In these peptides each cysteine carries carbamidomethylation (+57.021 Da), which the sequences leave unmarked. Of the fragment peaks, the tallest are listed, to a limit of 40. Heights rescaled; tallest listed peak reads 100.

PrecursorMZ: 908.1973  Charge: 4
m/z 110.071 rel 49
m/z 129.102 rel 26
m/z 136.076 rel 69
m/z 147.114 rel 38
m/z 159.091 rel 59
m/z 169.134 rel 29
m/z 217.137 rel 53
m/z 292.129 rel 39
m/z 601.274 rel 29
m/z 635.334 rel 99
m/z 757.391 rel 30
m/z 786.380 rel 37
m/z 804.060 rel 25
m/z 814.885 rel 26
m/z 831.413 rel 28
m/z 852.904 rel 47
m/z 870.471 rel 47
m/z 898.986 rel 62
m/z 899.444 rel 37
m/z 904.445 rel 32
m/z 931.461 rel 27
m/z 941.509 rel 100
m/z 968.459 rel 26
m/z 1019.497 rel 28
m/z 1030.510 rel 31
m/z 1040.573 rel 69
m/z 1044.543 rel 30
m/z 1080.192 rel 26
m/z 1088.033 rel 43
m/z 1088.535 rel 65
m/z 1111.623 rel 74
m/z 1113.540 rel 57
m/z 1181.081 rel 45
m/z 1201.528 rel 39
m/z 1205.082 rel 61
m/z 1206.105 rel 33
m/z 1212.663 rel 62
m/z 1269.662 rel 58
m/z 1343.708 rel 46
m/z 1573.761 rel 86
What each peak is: y1 +K 147.114 | y8 931.461 | y9 +L 1044.543 | y11 +PQ 1269.662 | y11++ 635.334 | y18++ 1030.510 | y26+++ 1019.497 | b19++ 1088.033 | b20++ +W 1181.081 | y1-H2O 129.102 | y7-NH3 786.380 | y16-H2O++ 904.445 | H immonium 110.071 | Y immonium 136.076 | W immonium 159.091 | b19++ isotope 1088.535
Shortlist: {"ISLFLHN(+0.98)SEVYHEPHIADAWPQLQDHFSAVK": 0.45, "another sequence or form": 0.55}

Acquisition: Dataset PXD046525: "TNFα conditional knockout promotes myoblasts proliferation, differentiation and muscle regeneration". The sample under study is from Mus musculus. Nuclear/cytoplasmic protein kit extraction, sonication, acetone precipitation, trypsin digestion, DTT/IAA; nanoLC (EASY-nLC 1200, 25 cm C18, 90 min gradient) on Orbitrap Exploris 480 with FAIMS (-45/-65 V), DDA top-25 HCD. Recorded for this sample: material: primary myoblasts; genotype: floxed control (Tnf flox); time: 2 days differentiation; extract: cytoplasmic protein fraction. Proteolytic enzyme: trypsin. Instrument: Orbitrap Exploris 480 (fragmentation by HCD).